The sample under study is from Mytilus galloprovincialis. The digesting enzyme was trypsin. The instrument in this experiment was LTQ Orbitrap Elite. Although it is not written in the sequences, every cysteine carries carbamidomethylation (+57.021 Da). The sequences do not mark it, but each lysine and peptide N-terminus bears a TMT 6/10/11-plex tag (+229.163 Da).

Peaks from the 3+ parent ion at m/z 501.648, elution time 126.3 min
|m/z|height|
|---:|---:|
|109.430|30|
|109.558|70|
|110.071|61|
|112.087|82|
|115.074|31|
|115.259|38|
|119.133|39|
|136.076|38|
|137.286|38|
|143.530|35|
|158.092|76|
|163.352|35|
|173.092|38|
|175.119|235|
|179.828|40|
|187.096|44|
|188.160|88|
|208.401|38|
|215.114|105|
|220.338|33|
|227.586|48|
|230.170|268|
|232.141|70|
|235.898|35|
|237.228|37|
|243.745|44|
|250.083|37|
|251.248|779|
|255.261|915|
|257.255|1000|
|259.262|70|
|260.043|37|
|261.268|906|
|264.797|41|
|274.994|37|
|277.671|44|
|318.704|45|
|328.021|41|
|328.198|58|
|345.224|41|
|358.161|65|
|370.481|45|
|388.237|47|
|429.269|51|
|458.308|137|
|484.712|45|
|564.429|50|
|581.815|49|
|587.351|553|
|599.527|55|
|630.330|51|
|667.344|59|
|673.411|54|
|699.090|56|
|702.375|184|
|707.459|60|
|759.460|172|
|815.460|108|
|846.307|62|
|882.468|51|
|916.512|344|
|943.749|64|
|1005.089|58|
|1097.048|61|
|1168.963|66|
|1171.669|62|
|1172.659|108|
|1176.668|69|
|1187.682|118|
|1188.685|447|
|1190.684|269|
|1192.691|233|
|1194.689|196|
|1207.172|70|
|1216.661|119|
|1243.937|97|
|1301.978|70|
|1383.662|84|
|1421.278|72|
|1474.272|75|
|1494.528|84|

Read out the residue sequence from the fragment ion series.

The neutral mass of the precursor (m/z 501.648, 3+) is 1501.922 Da.

The y series goes from the C-terminus, and its starting value is water plus a proton (19.018):
y1 175.119: +156.101 = R
y2 232.141: +57.022 = G
y3 345.224: +113.083 = L/I
y4 458.308: +113.084 = L/I
y5 587.351: +129.043 = E
y6 702.375: +115.024 = D
y7 815.460: +113.085 = L/I
y8 916.512: +101.052 = T
Going from the last y ion to the whole peptide (MH+): 586.42 = K(+229.16) with the terminal +229.16

Match: KTLDELLGR, calculated mass 1501.923 Da. Note that the steps do not separate L from I.

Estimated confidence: 0.99
Fragment ions: immonium R-17 (112.09) | y1-17 (158.09) | y1 (175.12) | y2-17 (215.11) | whole tag (230.17) | y2 (232.14) | y3-17 (328.20) | y3 (345.22) | y4 (458.31) | y5 (587.35) | y6 (702.38) | y7 (815.46) | y8 (916.51)